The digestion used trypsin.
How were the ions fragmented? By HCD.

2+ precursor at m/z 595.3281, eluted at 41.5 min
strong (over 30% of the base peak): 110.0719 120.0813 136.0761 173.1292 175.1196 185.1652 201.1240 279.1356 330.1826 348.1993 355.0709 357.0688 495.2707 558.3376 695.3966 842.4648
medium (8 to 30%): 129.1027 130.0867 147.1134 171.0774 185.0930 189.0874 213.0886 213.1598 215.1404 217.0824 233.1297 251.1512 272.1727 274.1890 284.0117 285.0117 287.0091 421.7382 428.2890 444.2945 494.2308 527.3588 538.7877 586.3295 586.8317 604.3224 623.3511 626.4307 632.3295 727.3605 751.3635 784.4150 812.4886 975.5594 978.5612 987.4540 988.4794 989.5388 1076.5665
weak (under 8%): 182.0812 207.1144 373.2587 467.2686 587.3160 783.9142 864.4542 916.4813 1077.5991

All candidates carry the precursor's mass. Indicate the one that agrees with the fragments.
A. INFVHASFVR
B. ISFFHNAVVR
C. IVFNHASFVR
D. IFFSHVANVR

Answer: B (ISFFHNAVVR). Matched b and y ions: 5 for A, 14 for B, 6 for C and 9 for D.

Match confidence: 99%
Peak assignments:
110.07	imm H
120.08	imm F
173.13	a2
175.12	y1
201.12	b2
274.19	y2
330.18	b3-H2O
348.20	y6++
373.26	y3
421.74	y7++
444.29	y4
495.27	y8++
538.79	y9++
558.34	y5
586.33	parent-H2O++
586.83	parent-H2O++ M+1
695.40	y6
842.46	y7
989.54	y8
1076.57	y9